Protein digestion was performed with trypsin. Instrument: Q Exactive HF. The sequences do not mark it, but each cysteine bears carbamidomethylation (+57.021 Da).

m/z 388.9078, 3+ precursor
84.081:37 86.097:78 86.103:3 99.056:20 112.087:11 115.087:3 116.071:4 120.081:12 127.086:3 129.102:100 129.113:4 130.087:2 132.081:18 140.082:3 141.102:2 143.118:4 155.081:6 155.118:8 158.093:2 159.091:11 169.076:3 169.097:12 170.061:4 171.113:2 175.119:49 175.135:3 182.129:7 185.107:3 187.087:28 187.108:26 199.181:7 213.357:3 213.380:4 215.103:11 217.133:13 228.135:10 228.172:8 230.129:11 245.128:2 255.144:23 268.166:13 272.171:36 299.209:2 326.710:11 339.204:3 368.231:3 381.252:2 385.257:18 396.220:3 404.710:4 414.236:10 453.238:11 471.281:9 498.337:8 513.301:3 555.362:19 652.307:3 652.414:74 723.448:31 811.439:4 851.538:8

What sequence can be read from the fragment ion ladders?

The neutral mass of the precursor (m/z 388.9078, 3+) is 1163.702 Da.

y series (read from the C-terminus; start 19.018, water plus a proton):
y1 175.119: +156.101 = R
y2 272.171: +97.052 = P
y3 385.257: +113.086 = L/I
y4 498.337: +113.080 = L/I
y5 555.362: +57.025 = G
y6 652.414: +97.052 = P
y7 723.448: +71.034 = A
y8 851.538: +128.090 = K
Going from the last y ion to the whole peptide (MH+): 313.17 = a gap, left open

b ions in order from the N-terminus, measured from a proton (1.007):
b2 215.103: +214.096 = a gap that could be D + V
b ion 513.301: +298.198 = a gap, left open

Joining the ladders at b 215.103 and y 851.538: 99.08 = V

So far the sequence reads (214.096 Da)VKAPGLLPR, with masses in place of the unread parts. L is written for L/I.

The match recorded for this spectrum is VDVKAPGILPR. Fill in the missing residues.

Gap 214.096 -> VD (214.095)
The peptide's calculated mass is 1163.703 Da.

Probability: 99%
What each peak is:
mz,ion
84.081,immonium K-NH3
86.097,immonium L/I
112.087,immonium R-NH3
127.086,PG-CO internal
129.113,immonium R
141.102,AP-CO internal
143.118,GI-CO internal
155.081,PG internal
158.093,y_1-NH3
169.097,AP internal
171.113,GI internal
175.119,y_1
187.108,a_2
215.103,b_2
228.172,VK internal
255.144,y_2-NH3
268.166,PGI internal
272.171,y_2
299.209,VKA internal
326.710,y_6++
339.204,APGI internal
368.231,y_3-NH3
381.252,PGIL internal
385.257,y_3
414.236,DVKA internal
498.337,y_4
513.301,b_5
555.362,y_5
652.414,y_6
723.448,y_7
851.538,y_8